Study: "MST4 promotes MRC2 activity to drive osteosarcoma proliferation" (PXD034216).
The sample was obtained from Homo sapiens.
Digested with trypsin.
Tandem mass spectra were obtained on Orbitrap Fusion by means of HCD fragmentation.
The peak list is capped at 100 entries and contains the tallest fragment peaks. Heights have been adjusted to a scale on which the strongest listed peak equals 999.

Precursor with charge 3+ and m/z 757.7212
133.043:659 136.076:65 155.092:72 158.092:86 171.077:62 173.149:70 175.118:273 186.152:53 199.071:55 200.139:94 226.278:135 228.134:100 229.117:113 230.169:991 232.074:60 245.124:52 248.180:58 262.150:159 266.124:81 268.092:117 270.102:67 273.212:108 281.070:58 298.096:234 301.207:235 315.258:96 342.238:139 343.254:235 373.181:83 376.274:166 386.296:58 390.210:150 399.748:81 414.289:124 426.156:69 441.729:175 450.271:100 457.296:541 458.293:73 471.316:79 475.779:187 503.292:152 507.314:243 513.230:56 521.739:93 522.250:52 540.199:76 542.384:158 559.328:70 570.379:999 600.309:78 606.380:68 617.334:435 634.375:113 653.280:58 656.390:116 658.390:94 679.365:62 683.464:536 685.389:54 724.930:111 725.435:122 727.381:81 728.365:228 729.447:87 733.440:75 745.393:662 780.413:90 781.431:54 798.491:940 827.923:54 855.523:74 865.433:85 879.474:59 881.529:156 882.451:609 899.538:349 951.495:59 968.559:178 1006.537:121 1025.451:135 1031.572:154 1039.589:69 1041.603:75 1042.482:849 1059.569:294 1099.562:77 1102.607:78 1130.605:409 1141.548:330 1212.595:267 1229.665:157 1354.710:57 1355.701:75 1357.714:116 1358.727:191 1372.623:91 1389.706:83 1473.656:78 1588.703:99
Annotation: {"570.379": "b(3)", "230.169": "cleaved tag", "798.491": "b(5)", "1042.482": "y(8)", "745.393": "y(6)", "133.043": "immonium C(cam)", "882.451": "y(7)", "457.296": "b(2)", "683.464": "b(4)", "617.334": "y(5)", "1130.605": "b(8)", "899.538": "b(6)", "1141.548": "y(9)", "1059.569": "b(7)", "175.118": "y(1)", "1212.595": "y(10)", "343.254": "b(1)", "298.096": "int. C(cam)H", "728.365": "y(6)-NH3", "441.729": "y(7)^2+", "262.150": "y(2)", "542.384": "a(3)", "1229.665": "b(9)", "881.529": "b(6)-H2O", "1031.572": "a(7)", "503.292": "y(4)", "390.210": "y(3)", "1025.451": "y(8)-NH3", "229.117": "int. LD", "228.134": "int. NL", "1588.703": "y(13)", "315.258": "a(1)", "200.139": "int. NL-CO", "1372.623": "y(11)", "158.092": "y(1)-NH3", "865.433": "y(7)-NH3", "373.181": "y(3)-NH3", "1389.706": "b(10)", "266.124": "int. HQ", "727.381": "y(6)-H2O", "1102.607": "a(8)", "1473.656": "y(12)", "600.309": "y(5)-NH3", "540.199": "int. C(cam)HQN", "426.156": "int. C(cam)HQ", "270.102": "int. C(cam)H-CO", "232.074": "int. C(cam)A", "513.230": "y(8)-NH3^2+", "245.124": "y(2)-NH3"}
Best match: (tmt)-LNLLDTC(cam)AVC(cam)HQNIQSR
Assignment confidence: 99%
Molecular formula: C91[13C]4H160N29[15N]O30S2 | Explained intensity: 73% | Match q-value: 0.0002 | Protein match: Transcription intermediary factor 1-alpha (TRIM24, O15164) | Order taken from the database: none